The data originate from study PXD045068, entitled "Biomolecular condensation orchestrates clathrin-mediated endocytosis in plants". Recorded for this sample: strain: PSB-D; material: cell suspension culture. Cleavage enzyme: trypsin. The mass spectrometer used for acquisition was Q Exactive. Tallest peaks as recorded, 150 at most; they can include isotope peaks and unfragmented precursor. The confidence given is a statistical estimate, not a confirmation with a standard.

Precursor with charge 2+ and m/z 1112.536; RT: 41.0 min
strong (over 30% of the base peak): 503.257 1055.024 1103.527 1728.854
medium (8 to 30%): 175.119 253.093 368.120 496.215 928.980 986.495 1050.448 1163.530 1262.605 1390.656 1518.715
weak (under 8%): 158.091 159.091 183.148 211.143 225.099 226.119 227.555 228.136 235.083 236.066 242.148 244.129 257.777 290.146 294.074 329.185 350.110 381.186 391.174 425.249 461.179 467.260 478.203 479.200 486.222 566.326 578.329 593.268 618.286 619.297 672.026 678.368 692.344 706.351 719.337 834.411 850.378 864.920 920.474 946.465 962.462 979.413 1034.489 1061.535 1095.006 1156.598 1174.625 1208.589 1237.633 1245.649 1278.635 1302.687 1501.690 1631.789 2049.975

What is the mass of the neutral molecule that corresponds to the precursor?
Neutral mass: 2223.057 Da; formula: (m/z − 1.00728) × 2.

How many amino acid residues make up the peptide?
Length: 20 residues.

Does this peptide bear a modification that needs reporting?
No, none.

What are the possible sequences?
DHDKPIQQVIAEMTDGGVDR [99%]

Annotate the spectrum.
175.119 y1
290.146 y2
503.257 y5
618.286 y6
719.337 y7
850.378 y8
979.413 y9
1050.448 y10
1163.530 y11
1262.605 y12
1390.656 y13
1518.715 y14
1631.789 y15
1728.854 y16
928.980 y17(2+)
986.495 y18(2+)
1055.024 y19(2+)
253.093 b2
368.120 b3
496.215 b4
593.268 b5
706.351 b6
834.411 b7
962.462 b8
1061.535 b9
1174.625 b10
1245.649 b11
2049.975 b19
158.091 y1-NH3
1501.690 y14-NH3
920.474 y17-NH3(2+)
235.083 b2-H2O
350.110 b3-H2O
478.203 b4-H2O
1156.598 b10-H2O
225.099 a2
1103.527 prec-H2O(2+)
183.148 int. PI-CO
211.143 int. PI
228.136 int. QV
242.148 int. IQ
244.129 int. DK
381.186 int. HDK
467.260 int. PIQQ
566.326 int. PIQQV

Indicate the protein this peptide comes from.
Alcohol dehydrogenase class-P (ADH1, P06525), residues 248 to 267; the same sequence is also encoded elsewhere (other genes: 3).

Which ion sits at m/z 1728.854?
m/z 1728.854 = y16; the last 16 residues (PIQQVIAEMTDGGVDR), charge 1+.

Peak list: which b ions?
b2, b3, b4, b5, b6, b7, b8, b9, b10, b11 and b19.

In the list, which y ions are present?
y1, y2, y5, y6, y7, y8, y9, y10, y11, y12, y13, y14, y15, y16, y17, y18 and y19.